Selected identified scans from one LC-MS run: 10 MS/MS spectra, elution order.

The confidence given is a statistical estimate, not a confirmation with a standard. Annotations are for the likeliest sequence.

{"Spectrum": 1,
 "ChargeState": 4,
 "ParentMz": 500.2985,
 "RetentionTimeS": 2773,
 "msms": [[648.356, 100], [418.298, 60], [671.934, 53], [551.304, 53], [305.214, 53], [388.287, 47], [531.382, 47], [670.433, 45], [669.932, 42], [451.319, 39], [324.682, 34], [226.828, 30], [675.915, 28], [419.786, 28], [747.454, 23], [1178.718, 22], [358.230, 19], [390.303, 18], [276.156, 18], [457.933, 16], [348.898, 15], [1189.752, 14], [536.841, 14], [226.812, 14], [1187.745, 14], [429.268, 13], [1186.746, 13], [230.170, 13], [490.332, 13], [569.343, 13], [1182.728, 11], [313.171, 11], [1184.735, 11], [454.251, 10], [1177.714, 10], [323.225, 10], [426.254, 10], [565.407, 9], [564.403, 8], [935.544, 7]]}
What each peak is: 276.156 -> y5(2+) | 305.214 -> cleaved tag | 324.682 -> y6(2+) | 390.303 -> a1 | 418.298 -> b1 | 454.251 -> y4 | 490.332 -> int. GK[TMTpro] | 531.382 -> b2 | 551.304 -> y5 | 569.343 -> y8(2+) | 648.356 -> y6 | 675.915 -> b7(2+) | 747.454 -> b4
Best hit: [TMTpro]-ILSENGK[TMTpro]PPAAHR (confidence 99%)

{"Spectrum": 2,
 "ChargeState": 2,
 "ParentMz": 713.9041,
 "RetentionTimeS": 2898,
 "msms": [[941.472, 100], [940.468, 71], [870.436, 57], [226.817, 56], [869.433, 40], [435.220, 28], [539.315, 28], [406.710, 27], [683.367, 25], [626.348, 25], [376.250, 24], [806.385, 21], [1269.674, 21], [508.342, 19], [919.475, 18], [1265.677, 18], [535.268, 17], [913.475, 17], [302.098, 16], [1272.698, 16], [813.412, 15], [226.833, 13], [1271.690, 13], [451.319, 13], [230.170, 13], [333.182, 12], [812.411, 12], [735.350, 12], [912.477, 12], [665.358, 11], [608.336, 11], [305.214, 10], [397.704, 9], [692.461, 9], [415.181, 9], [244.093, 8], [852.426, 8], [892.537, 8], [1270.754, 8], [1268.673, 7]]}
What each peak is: 305.214 -> cleaved tag | 451.319 -> y1 | 508.342 -> y2 | 535.268 -> b2 | 692.461 -> y4 | 735.350 -> b4 | 806.385 -> b5 | 892.537 -> y6 | 919.475 -> b6
Best hit: [TMTpro]-DDAEALGK[TMTpro] (confidence 90%)

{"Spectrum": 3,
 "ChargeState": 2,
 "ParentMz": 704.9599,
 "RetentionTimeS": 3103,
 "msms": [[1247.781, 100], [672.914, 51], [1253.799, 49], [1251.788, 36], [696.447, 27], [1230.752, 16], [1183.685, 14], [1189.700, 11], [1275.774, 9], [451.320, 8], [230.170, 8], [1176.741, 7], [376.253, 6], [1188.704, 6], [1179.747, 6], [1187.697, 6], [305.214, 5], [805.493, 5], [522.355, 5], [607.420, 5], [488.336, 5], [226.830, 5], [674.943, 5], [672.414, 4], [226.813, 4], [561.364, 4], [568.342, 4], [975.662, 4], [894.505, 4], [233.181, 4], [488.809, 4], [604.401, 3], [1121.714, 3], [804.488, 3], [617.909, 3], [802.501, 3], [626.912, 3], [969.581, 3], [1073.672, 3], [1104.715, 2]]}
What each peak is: 305.214 -> cleaved tag | 488.336 -> y6(2+) | 561.364 -> b5(2+) | 617.909 -> b6(2+) | 696.447 -> prec-17(2+) | 975.662 -> y6 | 1121.714 -> b5
Best hit: [TMTpro]-EK[TMTpro]LAALR (confidence 90%)

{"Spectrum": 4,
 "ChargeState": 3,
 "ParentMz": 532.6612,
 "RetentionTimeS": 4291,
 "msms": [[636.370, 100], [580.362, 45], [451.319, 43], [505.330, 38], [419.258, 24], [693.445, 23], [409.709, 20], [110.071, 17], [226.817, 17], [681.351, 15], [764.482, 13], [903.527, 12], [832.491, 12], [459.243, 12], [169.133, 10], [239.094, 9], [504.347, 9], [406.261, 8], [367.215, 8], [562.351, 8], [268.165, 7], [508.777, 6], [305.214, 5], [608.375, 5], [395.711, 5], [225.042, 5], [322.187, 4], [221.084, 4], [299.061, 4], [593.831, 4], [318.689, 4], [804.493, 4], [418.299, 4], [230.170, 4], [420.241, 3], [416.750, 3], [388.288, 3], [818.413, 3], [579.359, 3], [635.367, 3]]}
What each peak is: 268.165 -> int. PVA | 305.214 -> cleaved tag | 406.261 -> b1 | 451.319 -> y1 | 505.330 -> b2 | 562.351 -> y2-18 | 580.362 -> y2 | 608.375 -> a3 | 636.370 -> b3 | 693.445 -> y3 | 764.482 -> y4 | 804.493 -> a5 | 832.491 -> b5 | 903.527 -> b6
Best hit: [TMTpro]-TVMPVALEK[TMTpro] (confidence 99%)

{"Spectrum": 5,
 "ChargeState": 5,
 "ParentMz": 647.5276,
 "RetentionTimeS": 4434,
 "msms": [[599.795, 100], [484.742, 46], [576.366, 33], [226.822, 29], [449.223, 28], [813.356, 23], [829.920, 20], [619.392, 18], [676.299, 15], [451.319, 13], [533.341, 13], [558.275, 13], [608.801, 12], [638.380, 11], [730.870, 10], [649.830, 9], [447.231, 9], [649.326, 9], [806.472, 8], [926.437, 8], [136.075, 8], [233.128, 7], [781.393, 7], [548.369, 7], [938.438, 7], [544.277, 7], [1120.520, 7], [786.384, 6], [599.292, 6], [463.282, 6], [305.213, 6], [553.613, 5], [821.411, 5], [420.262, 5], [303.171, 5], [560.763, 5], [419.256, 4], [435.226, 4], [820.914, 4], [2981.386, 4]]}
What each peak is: 136.075 -> Imm-Y | 303.171 -> b2(2+) | 305.213 -> cleaved tag | 447.231 -> y4 | 449.223 -> b4(2+) | 484.742 -> b5(2+) | 553.613 -> y16(3+) | 558.275 -> b6(2+) | 560.763 -> y11(2+) | 599.795 -> b7-18(2+) | 608.801 -> b7(2+) | 649.326 -> b8-18(2+) | 649.830 -> b8-18(2+) 13C | 676.299 -> y7 | 730.870 -> y14(2+) | 781.393 -> y15(2+) | 813.356 -> y8 | 820.914 -> y16-18(2+) | 821.411 -> y16-17(2+) | 829.920 -> y16(2+) | 926.437 -> y9 | 1120.520 -> y11
Best hit: [TMTpro]-YHYEAFTVPYPTLNLGHIHGGDASNR (confidence 99%)

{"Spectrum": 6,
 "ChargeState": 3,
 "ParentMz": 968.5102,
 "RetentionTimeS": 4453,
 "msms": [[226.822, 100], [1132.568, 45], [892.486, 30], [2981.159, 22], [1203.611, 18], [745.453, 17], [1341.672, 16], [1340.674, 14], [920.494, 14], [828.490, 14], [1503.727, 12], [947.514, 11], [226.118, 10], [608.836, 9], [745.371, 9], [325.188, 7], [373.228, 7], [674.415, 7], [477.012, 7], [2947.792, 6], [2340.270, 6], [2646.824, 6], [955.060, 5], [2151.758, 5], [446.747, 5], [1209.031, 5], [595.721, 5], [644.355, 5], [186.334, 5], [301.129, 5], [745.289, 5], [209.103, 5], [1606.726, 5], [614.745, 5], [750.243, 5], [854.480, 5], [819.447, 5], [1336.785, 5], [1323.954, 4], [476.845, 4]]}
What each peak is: 325.188 -> int. PQV | 674.415 -> b4 | 745.453 -> b5 | 828.490 -> b6-64 | 892.486 -> b6 | 920.494 -> y9 | 1132.568 -> y11 | 1203.611 -> y12 | 1336.785 -> b11-64 | 1340.674 -> y13 | 1341.672 -> y13 13C | 1503.727 -> y14
Best hit: [TMTpro]-QAGIAM[Oxidation]PQVAIYHAPDINAFATGAR (confidence 90%)

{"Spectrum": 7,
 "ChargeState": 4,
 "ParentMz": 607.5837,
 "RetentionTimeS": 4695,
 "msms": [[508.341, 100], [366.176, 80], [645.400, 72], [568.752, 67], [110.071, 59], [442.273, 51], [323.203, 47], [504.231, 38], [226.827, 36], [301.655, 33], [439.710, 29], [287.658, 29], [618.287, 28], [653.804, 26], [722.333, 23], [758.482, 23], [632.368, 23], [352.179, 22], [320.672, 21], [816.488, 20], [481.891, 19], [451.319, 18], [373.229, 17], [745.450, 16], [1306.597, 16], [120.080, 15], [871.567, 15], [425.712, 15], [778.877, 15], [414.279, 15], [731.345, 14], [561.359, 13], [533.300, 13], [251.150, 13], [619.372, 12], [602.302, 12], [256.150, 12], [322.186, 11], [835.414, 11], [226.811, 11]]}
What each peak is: 110.071 -> Imm-H | 120.080 -> Imm-F | 251.150 -> int. HL | 301.655 -> b2(2+) | 322.186 -> int. AHL | 323.203 -> y3(2+) | 366.176 -> b3(2+) | 414.279 -> a1 | 439.710 -> b4(2+) | 442.273 -> b1 | 451.319 -> y1 | 481.891 -> b9(3+) | 504.231 -> b5(2+) | 508.341 -> y2 | 561.359 -> y7(2+) | 568.752 -> b6(2+) | 602.302 -> b2 | 618.287 -> b7(2+) | 645.400 -> y3 | 653.804 -> b8(2+) | 722.333 -> b9(2+) | 731.345 -> b3 | 758.482 -> y4 | 778.877 -> b10(2+) | 835.414 -> b11(2+) | 871.567 -> y5 | 1306.597 -> b8
Best hit: [TMTpro]-HC[Carbamidomethyl]EFEEVAHLLIHGK[TMTpro] (confidence 99%)

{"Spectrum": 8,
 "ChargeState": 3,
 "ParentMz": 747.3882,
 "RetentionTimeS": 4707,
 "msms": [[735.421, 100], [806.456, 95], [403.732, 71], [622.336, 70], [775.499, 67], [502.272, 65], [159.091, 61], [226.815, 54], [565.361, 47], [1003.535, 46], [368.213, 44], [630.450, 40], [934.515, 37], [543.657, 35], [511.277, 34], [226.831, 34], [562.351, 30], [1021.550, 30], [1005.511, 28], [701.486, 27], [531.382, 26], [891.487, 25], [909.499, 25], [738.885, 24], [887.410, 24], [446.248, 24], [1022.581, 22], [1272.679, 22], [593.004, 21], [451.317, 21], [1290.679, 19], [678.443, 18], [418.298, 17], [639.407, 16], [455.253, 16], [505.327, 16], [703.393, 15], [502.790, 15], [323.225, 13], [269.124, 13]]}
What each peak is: 418.298 -> b1 | 531.382 -> b2 | 630.450 -> b3 | 701.486 -> b4 | 703.393 -> y7 | 1005.511 -> y11
Best hit: [TMTpro]-IIVAC[Carbamidomethyl]DAGMGSSAMGAGVLR (confidence 90%)

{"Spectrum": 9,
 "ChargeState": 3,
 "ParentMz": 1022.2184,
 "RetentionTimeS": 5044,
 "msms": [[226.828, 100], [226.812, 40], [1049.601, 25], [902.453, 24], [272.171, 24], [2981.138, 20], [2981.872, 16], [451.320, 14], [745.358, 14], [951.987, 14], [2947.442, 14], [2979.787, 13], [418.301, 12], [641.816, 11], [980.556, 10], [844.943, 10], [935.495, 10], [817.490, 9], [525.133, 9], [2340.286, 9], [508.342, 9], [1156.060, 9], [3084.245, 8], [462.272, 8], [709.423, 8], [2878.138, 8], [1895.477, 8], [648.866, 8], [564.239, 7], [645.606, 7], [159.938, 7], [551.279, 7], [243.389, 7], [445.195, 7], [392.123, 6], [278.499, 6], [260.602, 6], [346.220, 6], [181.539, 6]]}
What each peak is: 418.301 -> b1 | 451.320 -> y1 | 508.342 -> y2 | 564.239 -> int. PHVDD | 817.490 -> b4 | 844.943 -> b11(2+) | 902.453 -> b12(2+) | 951.987 -> b13(2+) | 980.556 -> b5 | 1049.601 -> y7
Best hit: [TMTpro]-LHYVYPYPHVDDVIPLMAEGK[TMTpro] (confidence 90%)

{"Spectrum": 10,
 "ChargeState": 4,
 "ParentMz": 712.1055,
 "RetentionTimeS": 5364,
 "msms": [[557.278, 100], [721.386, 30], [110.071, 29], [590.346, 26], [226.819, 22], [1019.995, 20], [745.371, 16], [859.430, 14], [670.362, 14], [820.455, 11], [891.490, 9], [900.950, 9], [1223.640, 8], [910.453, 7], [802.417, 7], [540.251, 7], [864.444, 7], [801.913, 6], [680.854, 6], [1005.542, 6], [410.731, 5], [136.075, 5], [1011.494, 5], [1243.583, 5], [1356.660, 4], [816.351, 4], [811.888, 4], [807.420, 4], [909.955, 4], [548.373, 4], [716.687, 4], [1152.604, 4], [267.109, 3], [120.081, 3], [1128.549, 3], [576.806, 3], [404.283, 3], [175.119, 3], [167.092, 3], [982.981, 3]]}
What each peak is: 110.071 -> Imm-H | 120.081 -> Imm-F | 136.075 -> Imm-Y | 175.119 -> y1 | 267.109 -> int. HE | 404.283 -> b1 | 540.251 -> y5-17 | 557.278 -> y5 | 590.346 -> b3 | 670.362 -> y6 | 680.854 -> b10(2+) | 721.386 -> b4 | 745.371 -> b11(2+) | 801.913 -> b12(2+) | 802.417 -> b12(2+) 13C | 807.420 -> y7 | 811.888 -> y14(2+) | 820.455 -> b5 | 859.430 -> b13(2+) | 864.444 -> y8 | 891.490 -> b6 | 900.950 -> b14-18(2+) | 909.955 -> b14(2+) | 910.453 -> b14(2+) 13C | 1005.542 -> b7 | 1019.995 -> b16(2+) | 1128.549 -> y10 | 1152.604 -> b8 | 1223.640 -> b9 | 1243.583 -> y11 | 1356.660 -> y12
Best hit: [TMTpro]-VADMVANFAHEIDTYGHIPNGNR (confidence 99%)

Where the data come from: The enzyme used for digestion was trypsin. Instrument for these spectra: Orbitrap Fusion Lumos.